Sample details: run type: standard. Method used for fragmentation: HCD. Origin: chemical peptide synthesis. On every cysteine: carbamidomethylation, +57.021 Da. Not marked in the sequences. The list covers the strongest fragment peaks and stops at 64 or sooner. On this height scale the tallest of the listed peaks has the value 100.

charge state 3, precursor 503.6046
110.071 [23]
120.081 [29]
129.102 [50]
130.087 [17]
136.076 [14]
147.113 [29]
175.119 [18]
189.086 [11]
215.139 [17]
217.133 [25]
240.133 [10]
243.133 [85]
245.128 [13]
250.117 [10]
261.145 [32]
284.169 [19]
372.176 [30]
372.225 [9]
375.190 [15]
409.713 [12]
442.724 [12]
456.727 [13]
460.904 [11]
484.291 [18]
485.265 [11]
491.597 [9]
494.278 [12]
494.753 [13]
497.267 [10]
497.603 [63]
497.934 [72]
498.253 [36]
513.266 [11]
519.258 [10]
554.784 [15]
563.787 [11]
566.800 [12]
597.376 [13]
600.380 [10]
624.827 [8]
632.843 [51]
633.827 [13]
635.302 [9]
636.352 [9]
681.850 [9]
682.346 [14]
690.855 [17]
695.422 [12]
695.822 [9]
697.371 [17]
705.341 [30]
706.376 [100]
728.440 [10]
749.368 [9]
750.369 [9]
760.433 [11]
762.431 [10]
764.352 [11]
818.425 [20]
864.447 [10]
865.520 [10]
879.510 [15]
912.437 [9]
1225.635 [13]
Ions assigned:
y(1) +K	147.113
y(2) +H	284.169
y(4) +TV	484.291
y(5) +L	597.376
y(6) +Y	760.433
y(10)(2+)	632.843
y(11)(2+) +F	706.376
b(2) +PF	245.128
b(6)	749.368
b(6)(2+)	375.190
b(7) +Y	912.437
b(8)(2+) +L	513.266
b(9)(2+) +T	563.787
b(10) +V	1225.635
b(11)(2+) +H	681.850
y(1)-H2O	129.102
y(1)-NH3	130.087
y(11)-H2O(2+)	697.371
b(4)-H2O	497.267
b(9)-H2O(2+)	554.784
a(2)	217.133
p-H2O(3+)	497.603
p-NH3(3+)	497.934
internal LT	215.139
immonium H	110.071
immonium F	120.081
immonium Y	136.076
b(11)(2+)+i	682.346
What it could be:
* PFNRFSYLTVHK | very strong
Mods: none | Calculated monoisotopic mass: 1507.7936 Da | Error: -1.1 ppm | Matched intensity: 55% | Order not shown by the fragments: N3-S6